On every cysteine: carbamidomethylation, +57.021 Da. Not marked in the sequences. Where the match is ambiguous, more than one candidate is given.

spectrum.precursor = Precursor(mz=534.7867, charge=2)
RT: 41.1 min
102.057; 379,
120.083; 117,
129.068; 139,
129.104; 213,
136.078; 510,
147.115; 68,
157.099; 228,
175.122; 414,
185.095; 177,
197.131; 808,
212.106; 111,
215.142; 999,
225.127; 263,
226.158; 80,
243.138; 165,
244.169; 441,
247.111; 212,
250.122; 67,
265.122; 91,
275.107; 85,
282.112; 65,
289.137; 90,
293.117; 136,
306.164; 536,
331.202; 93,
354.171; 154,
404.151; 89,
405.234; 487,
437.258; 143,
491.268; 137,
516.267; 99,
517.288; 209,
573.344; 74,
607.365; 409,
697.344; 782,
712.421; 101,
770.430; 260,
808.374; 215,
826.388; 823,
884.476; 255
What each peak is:
* 175.122 = y1 +R
* 437.258 = y3 +YV
* 607.365 = y5 +GI
* 770.430 = y6 +Y
* 884.476 = y7 +N
* 491.268 = y8²⁺ +P
* 185.095 = b2 +SP
* 282.112 = b3-NH3
* 157.099 = a2
* 136.078 = imm(Y)
Candidates, best first:
  SPNYGIYVR [99%]
Monoisotopic mass: 1067.5400 Da; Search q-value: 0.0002; Measured neutral mass: 1067.559 Da; Residues whose order the peaks leave open: G5-I6, Y7-V8

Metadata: Conditions of this sample: material: bacterial cells; medium: meat simulation medium; time: exponential growth phase. The protease used was trypsin. Measured on Q Exactive HF-X (HCD).